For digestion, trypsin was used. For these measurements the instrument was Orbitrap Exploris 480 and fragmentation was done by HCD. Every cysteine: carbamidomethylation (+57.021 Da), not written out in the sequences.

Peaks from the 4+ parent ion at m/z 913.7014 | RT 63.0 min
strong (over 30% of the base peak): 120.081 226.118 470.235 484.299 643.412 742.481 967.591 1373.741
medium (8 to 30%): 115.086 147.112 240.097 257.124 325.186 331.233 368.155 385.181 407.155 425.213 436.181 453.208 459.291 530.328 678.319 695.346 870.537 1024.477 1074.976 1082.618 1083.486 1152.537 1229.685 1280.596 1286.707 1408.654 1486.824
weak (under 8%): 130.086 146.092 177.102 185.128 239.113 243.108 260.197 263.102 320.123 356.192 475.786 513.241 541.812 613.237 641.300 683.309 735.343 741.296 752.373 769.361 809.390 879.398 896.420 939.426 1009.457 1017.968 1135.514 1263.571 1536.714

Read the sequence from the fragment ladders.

With a charge of 4+, the precursor at m/z 913.7014 amounts to 3650.776 Da as a neutral molecule.

From the C-terminus, the y series, with water plus one proton (19.018) as its origin:
y1 147.112: +128.094 = K
y2 260.197: +113.085 = L/I
y3 331.233: +71.036 = A
y4 459.291: +128.058 = Q
y5 530.328: +71.037 = A
y6 643.412: +113.084 = L/I
y7 742.481: +99.069 = V
y8 870.537: +128.056 = Q
y9 967.591: +97.054 = P
y10 1082.618: +115.027 = D
y11 1229.685: +147.067 = F
y12 1286.707: +57.022 = G
y13 1373.741: +87.034 = S
y14 1486.824: +113.083 = L/I
From the last y ion to the intact peptide (MH+): 2164.96 = residues not identified by this step

The b ladder begins at 1.007 (a proton) and is read from the N-terminus:
b2 185.128: +184.121 = a gap consistent with A + L/I
b4 356.192: +171.064 = a gap consistent with G + N
b5 470.235: +114.043 = N
b7 695.346: +225.111 = a gap consistent with P + Q
b8 752.373: +57.027 = G
b9 809.390: +57.017 = G
b10 896.420: +87.030 = S
b11 1024.477: +128.057 = Q
b12 1152.537: +128.060 = Q
b13 1280.596: +128.059 = Q
b14 1408.654: +128.058 = Q
b15 1536.714: +128.060 = Q

The complement of y 1486.824 lies 629.25 from b 1536.714: residues not identified by this step

These singly charged ions give only part of the sequence: [184.121][171.064]N[225.111]GGSQQQQQ[629.25]LSGFDPQVLAQALK. I and L are not distinguished.

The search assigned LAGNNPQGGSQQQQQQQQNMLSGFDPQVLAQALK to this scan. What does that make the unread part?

184.121 Da is LA, whose residues add up to 184.121.
171.064 Da is GN, whose residues add up to 171.064.
225.111 Da is PQ, whose residues add up to 225.111.
629.25 Da is QQQNM, whose residues add up to 629.259.
Its calculated mass is 3650.786 Da, and the precursor gives 3650.776.

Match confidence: very strong
Peak annotations:
ion	m/z
y1	147.112
y2	260.197
y3	331.233
y4	459.291
y5	530.328
y6	643.412
y7	742.481
y8	870.537
y9	967.591
y9++	484.299
y10	1082.618
y10++	541.812
y11	1229.685
y12	1286.707
y13	1373.741
y14	1486.824
b2	185.128
b4	356.192
b5	470.235
b7	695.346
b8	752.373
b9	809.390
b10	896.420
b11	1024.477
b12	1152.537
b13	1280.596
b14	1408.654
b15	1536.714
y1-NH3	130.086
y9-NH3++	475.786
b5-NH3	453.208
b7-NH3	678.319
b8-NH3	735.343
b10-NH3	879.398
b12-NH3	1135.514
b13-NH3	1263.571
PQ internal	226.118
QN internal	243.108
QQ internal	257.124
FD internal	263.102
GFD internal	320.123
PQV internal	325.186
QQQ internal	385.181
SGFD internal	407.155
QQQQ internal	513.241
F immonium	120.081